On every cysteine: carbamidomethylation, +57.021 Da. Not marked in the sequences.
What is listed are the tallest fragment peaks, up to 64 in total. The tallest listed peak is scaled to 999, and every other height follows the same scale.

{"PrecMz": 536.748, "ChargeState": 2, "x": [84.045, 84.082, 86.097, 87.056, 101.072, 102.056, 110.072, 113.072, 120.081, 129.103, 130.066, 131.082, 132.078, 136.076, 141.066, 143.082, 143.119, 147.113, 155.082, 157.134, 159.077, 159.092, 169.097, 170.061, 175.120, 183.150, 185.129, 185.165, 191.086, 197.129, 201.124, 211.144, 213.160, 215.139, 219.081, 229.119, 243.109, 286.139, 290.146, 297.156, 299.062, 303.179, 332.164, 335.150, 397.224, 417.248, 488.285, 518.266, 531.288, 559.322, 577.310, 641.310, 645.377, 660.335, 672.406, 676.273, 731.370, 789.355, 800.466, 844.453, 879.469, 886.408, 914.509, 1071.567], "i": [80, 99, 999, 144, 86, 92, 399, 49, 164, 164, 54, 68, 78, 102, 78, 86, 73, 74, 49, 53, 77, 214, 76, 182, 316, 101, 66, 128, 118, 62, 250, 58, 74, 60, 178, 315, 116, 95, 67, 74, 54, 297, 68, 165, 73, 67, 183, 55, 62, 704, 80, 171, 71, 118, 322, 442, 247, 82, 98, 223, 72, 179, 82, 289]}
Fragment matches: 175.120 -> y1 +R, 335.150 -> y2 +C, 676.273 -> y5 +PED, 789.355 -> y6 +L, 886.408 -> y7 +P, 397.224 -> b3 +WPL, 84.045 -> imm E-H2O, 86.097 -> imm L/I, 102.056 -> imm E, 159.092 -> imm W
Rank 1: WPLPEDCR, firm
Chemical formula: C47H69N13O14S | Calculated monoisotopic mass: 1071.4808 Da | Bond coverage: 5 of 7 | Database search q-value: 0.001

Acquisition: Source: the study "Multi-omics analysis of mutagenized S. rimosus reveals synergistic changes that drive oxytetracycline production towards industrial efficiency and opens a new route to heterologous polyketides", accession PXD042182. Organism: Streptomyces rimosus subsp. rimosus. Glass-bead lysis in ammonium bicarbonate, trifluoroethanol, DTT/iodoacetamide, trypsin digestion, SepPak cleanup; nanoLC C18 67 min gradient on Q Exactive Plus, data-dependent top 10 HCD; MaxQuant label-free quantification. The sample: material: cells. The sample was digested using trypsin. Multiply charged fragments may be listed at their singly charged m/z, since the data were charge-deconvoluted.